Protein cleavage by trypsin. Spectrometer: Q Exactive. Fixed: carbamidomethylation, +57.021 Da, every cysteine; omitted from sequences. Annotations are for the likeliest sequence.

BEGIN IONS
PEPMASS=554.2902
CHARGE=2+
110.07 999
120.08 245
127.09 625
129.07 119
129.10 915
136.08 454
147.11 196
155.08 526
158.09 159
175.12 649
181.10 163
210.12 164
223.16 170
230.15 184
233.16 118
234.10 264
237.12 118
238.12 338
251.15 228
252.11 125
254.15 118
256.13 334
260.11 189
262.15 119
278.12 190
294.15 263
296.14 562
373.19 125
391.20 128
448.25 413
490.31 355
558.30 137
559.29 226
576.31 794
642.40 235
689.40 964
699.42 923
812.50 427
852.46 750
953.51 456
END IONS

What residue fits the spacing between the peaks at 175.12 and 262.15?
The step is 87.03; serine (S) has residue mass 87.03 and matches it.

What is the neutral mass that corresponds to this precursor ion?
By the relation M = (m/z − 1.00728) × 2, M is 1106.566 Da.

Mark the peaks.
175.12 = y1 +R; 262.15 = y2 +S; 448.25 = y4 +SV; 576.31 = y5 +Q; 689.40 = y6 +I; 852.46 = y7 +Y; 953.51 = y8 +T; 155.08 = b2 +GP; 256.13 = b3 +T; 158.09 = y1-NH3; 558.30 = y5-H2O; 559.29 = y5-NH3; 238.12 = b3-H2O; 127.09 = a2; 136.08 = Y immonium

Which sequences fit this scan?
GPTYIQSVSR, confident, 99%

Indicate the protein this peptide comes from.
Uncharacterized protein (NCU02972, Q1K949), residues 51 to 60.